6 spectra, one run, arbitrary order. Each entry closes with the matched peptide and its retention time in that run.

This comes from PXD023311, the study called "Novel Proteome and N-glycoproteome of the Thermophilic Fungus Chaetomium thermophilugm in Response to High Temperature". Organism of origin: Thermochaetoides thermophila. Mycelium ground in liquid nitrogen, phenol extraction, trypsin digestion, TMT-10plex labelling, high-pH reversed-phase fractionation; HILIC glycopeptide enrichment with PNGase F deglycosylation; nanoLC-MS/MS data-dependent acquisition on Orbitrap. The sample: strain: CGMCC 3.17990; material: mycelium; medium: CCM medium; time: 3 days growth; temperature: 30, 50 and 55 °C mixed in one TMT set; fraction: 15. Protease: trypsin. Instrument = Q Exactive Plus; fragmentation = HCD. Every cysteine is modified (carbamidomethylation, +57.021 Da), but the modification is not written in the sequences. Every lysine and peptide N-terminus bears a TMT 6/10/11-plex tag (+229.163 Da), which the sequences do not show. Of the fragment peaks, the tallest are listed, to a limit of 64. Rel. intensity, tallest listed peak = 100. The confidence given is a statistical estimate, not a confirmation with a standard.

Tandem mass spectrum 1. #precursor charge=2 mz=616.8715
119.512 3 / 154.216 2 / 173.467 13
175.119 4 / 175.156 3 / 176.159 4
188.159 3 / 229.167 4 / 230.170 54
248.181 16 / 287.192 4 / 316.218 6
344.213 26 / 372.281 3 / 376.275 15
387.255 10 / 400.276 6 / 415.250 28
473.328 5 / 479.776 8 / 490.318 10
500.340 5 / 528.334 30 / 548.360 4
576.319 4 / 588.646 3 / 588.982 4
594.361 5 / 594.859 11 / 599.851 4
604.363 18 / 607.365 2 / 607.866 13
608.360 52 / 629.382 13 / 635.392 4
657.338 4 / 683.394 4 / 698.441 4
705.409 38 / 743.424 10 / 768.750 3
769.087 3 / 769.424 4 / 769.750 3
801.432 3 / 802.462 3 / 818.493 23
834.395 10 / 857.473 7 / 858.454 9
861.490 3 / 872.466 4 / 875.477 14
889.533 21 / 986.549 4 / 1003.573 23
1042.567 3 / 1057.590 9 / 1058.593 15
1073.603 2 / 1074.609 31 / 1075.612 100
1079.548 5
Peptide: NALTNNK 99%
Fragment ions: {"tag ion": 230.170, "a1": 316.218, "b1": 344.213, "y1": 376.275, "a2": 387.255, "b2": 415.250, "y2": 490.318, "a3": 500.340, "b3": 528.334, "y3": 604.363, "p-H2O^2": 607.866, "p-NH3^2": 608.360, "b4": 629.382, "y4": 705.409, "b5": 743.424, "y5": 818.493, "b6": 857.473, "y6": 889.533}
Retention time: 11.5 min

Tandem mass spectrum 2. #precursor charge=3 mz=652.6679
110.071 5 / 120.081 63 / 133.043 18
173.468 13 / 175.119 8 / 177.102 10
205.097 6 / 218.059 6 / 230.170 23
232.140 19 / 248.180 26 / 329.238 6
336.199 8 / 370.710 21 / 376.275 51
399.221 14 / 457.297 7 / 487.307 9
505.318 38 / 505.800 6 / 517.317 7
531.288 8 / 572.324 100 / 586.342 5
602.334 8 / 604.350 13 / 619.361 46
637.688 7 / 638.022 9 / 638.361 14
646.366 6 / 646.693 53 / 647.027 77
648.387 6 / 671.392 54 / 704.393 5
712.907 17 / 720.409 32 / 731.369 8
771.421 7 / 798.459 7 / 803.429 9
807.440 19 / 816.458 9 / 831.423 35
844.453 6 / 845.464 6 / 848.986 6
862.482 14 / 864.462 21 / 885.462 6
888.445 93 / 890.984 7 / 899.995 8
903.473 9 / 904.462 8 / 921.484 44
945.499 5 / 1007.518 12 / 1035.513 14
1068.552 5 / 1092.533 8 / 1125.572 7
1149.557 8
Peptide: VGADVCGFGGSTNEK 99%
Fragment ions: {"immonium F": 120.081, "immonium C(cam)": 133.043, "GF-CO internal": 177.102, "GF internal": 205.097, "CG internal": 218.059, "tag ion": 230.170, "b1": 329.238, "y1": 376.275, "b3": 457.297, "y2-H2O": 487.307, "y2": 505.318, "b4": 572.324, "y3-NH3": 602.334, "y3": 619.361, "b5": 671.392, "y4": 720.409, "a6": 803.429, "y5": 807.440, "b6": 831.423, "y6": 864.462, "b7": 888.445, "y7-H2O": 903.473, "y7-NH3": 904.462, "y7": 921.484, "a8": 1007.518, "b8": 1035.513, "y8": 1068.552, "b9": 1092.533, "y9": 1125.572, "b10": 1149.557}
Retention time: 19.2 min

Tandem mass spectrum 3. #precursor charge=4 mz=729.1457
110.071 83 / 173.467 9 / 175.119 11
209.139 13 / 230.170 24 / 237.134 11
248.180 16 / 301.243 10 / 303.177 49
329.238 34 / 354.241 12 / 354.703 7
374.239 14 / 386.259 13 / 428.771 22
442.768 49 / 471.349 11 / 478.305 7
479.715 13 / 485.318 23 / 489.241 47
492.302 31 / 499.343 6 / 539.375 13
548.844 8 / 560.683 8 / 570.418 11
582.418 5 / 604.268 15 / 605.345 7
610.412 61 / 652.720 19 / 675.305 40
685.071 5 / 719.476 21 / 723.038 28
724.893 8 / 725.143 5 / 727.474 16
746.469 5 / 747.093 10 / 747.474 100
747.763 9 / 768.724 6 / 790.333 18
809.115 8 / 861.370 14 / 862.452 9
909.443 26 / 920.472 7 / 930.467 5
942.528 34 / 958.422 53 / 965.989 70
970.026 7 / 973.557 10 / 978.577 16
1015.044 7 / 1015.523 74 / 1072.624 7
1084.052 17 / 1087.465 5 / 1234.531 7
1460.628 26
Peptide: VPIAHHVIKPEFEPADAN[+0.9840]GEQR 99%
Fragment ions: {"immonium H": 110.071, "y1": 175.119, "HV-CO internal": 209.139, "tag ion": 230.170, "HV internal": 237.134, "a1": 301.243, "y2": 303.177, "b1": 329.238, "b5^2": 374.239, "b6^2": 442.768, "IK internal": 471.349, "y9^2": 479.715, "b9^3": 485.318, "y4": 489.241, "b7^2": 492.302, "b3": 539.375, "b8^2": 548.844, "b11^3": 560.683, "VIK internal": 570.418, "a4": 582.418, "y5": 604.268, "b4": 610.412, "b13^3": 652.720, "y6": 675.305, "b14^3": 685.071, "a5": 719.476, "y17^3": 723.038, "p-NH3^4": 724.893, "p-NH3^4 M+1": 725.143, "b9^2": 727.474, "b16^3": 747.093, "b5": 747.474, "y18^3": 768.724, "y7": 790.333, "b18^3": 809.115, "y8": 861.370, "y21^3": 862.452, "y14^2": 909.443, "y9": 958.422, "y15^2": 965.989, "b13^2": 978.577, "y16^2": 1015.523, "y17^2": 1084.052, "y10": 1087.465, "y11": 1234.531, "y13": 1460.628}
Retention time: 16.6 min

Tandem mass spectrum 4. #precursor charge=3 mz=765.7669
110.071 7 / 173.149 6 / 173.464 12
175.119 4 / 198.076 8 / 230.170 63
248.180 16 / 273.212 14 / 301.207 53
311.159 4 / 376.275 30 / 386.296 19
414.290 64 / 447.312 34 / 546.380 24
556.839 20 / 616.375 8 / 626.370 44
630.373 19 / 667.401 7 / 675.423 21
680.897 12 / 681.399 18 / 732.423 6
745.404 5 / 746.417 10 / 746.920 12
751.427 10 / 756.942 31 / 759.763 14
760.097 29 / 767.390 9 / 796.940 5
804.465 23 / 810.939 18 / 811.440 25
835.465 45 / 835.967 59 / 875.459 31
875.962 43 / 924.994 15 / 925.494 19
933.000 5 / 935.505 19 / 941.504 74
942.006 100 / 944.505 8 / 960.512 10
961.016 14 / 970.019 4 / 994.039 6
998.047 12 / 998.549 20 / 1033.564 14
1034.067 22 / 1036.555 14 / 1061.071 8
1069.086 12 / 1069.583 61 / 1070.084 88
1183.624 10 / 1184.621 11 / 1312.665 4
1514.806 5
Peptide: AIPDKEFTMEEVAK 99%
Fragment ions: {"tag ion": 230.170, "a1": 273.212, "b1": 301.207, "y1": 376.275, "a2": 386.296, "b2": 414.290, "y2": 447.312, "y3": 546.380, "b6^2": 556.839, "b4": 626.370, "b7^2": 630.373, "y4": 675.423, "b8^2": 680.897, "b8^2 M+1": 681.399, "b9^2": 746.417, "b9^2 M+1": 746.920, "p-H2O^3": 759.763, "p-NH3^3": 760.097, "y5": 804.465, "b10^2": 810.939, "b10^2 M+1": 811.440, "y10^2": 835.465, "y10^2 M+1": 835.967, "b11^2": 875.459, "b11^2 M+1": 875.962, "b12^2": 924.994, "b12^2 M+1": 925.494, "y6": 935.505, "y12^2": 941.504, "y12^2 M+1": 942.006, "b13^2": 960.512, "b13^2 M+1": 961.016, "y13^2": 998.047, "y13^2 M+1": 998.549, "y7": 1036.555, "y8": 1183.624, "y8 M+1": 1184.621, "y9": 1312.665}
Retention time: 23.9 min

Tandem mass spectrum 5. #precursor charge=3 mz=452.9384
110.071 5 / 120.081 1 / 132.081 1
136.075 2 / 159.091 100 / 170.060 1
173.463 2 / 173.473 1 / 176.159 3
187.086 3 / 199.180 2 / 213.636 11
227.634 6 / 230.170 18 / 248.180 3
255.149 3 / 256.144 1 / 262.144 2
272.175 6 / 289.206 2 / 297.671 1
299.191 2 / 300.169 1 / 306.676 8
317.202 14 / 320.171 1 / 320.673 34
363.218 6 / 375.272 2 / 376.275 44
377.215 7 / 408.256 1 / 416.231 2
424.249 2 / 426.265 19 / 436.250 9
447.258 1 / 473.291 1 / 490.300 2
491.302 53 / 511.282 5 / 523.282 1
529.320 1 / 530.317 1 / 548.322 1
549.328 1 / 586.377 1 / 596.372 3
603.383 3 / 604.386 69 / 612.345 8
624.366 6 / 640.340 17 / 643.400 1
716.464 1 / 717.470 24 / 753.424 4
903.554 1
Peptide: SHWLLDK 99%
Fragment ions: {"immonium H": 110.071, "immonium W": 159.091, "b2^2": 227.634, "tag ion": 230.170, "WL-CO internal": 272.175, "a1": 289.206, "WL internal": 300.169, "b1": 317.202, "b3^2": 320.673, "y1": 376.275, "b4^2": 377.215, "a2": 426.265, "b2-H2O": 436.250, "p-NH3^3": 447.258, "y2-H2O": 473.291, "y2": 491.302, "y3-H2O": 586.377, "y3": 604.386, "a3": 612.345, "b3": 640.340, "y4": 717.470, "b4": 753.424, "y5": 903.554}
Retention time: 21.0 min

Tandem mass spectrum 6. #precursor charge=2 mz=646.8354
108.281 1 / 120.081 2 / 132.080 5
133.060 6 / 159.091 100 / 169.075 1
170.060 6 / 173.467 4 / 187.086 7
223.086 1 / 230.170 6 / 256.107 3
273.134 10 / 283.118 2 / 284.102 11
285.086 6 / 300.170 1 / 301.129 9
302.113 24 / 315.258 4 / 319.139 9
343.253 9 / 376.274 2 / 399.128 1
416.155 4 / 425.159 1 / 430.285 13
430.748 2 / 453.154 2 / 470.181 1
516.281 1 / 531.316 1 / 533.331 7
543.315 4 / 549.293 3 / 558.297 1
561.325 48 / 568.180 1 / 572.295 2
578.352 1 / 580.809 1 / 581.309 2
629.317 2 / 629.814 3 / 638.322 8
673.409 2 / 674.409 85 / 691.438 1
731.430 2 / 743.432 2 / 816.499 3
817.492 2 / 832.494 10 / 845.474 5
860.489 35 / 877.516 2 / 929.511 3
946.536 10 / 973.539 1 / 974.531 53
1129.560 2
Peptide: ISMLWNWN 99%
Fragment ions: {"y1": 133.060, "immonium W": 159.091, "tag ion": 230.170, "LW internal": 300.170, "y2-H2O": 301.129, "y2-NH3": 302.113, "a1": 315.258, "y2": 319.139, "b1": 343.253, "y3-NH3": 416.155, "b2": 430.285, "a3": 533.331, "b3-H2O": 543.315, "b3": 561.325, "p-NH3^2": 638.322, "b4": 674.409, "a5": 832.494, "b5": 860.489, "a6": 946.536, "b6": 974.531}
Retention time: 36.6 min